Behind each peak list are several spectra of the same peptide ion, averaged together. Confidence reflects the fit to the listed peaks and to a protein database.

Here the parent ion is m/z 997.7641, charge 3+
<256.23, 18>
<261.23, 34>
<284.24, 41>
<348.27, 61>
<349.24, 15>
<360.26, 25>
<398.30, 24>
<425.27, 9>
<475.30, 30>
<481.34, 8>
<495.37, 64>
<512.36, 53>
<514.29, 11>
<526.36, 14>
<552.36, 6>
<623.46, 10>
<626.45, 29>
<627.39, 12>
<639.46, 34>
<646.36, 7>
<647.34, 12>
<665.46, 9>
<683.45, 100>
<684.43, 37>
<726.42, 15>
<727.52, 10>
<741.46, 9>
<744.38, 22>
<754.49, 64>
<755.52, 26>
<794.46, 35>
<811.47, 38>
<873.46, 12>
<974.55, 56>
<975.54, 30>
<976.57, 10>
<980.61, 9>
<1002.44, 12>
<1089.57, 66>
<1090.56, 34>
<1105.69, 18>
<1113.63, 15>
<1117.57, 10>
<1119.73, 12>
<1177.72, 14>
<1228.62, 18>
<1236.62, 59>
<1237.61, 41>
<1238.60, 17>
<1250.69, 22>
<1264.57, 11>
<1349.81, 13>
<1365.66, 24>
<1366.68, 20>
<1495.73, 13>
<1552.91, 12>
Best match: KNPWLDPFDDGPDEEFDYQGMFSGGK - confident, 99%
Formula: C135H183N31O45S | Bond coverage: 15 of 25
Assignments: 261.23 y3, 348.27 y4, 495.37 y5, 526.36 b4, 626.45 y6, 627.39 y6 iso1, 639.46 b5, 665.46 y7-H2O, 683.45 y7, 684.43 y7 iso1, 754.49 b6, 755.52 b6 iso1, 794.46 y8-NH3, 811.47 y8, 873.46 y16-H2O++, 974.55 y9, 975.54 y9 iso1, 980.61 b8-H2O, 1089.57 y10, 1090.56 y10 iso1, 1113.63 b9, 1119.73 y20++, 1228.62 b10, 1236.62 y11, 1237.61 y11 iso1, 1365.66 y12, 1366.68 y12 iso1

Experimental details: The sample was obtained from Zea mays. The method of fragmentation was HCD. Low-resolution MS/MS; allow 0.5 m/z on fragment masses.